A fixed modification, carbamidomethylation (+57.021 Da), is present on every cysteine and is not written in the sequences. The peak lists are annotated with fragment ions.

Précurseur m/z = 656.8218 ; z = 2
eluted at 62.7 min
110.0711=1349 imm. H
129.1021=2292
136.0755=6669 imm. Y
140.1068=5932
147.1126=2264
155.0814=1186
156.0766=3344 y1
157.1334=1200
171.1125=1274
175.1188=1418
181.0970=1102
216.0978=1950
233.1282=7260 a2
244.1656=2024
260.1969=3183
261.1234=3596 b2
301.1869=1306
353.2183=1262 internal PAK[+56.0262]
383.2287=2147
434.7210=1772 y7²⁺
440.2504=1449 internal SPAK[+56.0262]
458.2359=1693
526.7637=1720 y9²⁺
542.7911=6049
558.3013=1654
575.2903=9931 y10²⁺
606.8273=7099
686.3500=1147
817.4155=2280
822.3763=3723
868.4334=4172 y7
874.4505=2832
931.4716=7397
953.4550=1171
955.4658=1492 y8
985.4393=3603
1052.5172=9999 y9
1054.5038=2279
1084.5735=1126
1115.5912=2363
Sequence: YPPSPAK[+56.0262]MTQH 0.85
PTMs: propionylation on K7 | Monoisotopic mass: 1311.6282 Da | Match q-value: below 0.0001 | Protein match: Aldehyde dehydrogenase, dimeric NADP-preferring (ALDH3A1, P30838) | Species: Homo sapiens | Neutral mass: 1311.629 Da

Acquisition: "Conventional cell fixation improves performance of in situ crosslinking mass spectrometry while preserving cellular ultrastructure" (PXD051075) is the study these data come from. Species in the dataset: Escherichia coli and Homo sapiens. Conditions of this sample: strain: A549; material: cells; treatment: 4% formaldehyde fixation; dose: 1 mM labeling reagent; time: 30 min labeling; medium: Ham's F-12K with 10% FBS. Proteins were subjected to digestion with trypsin. Measured on Orbitrap Eclipse (HCD).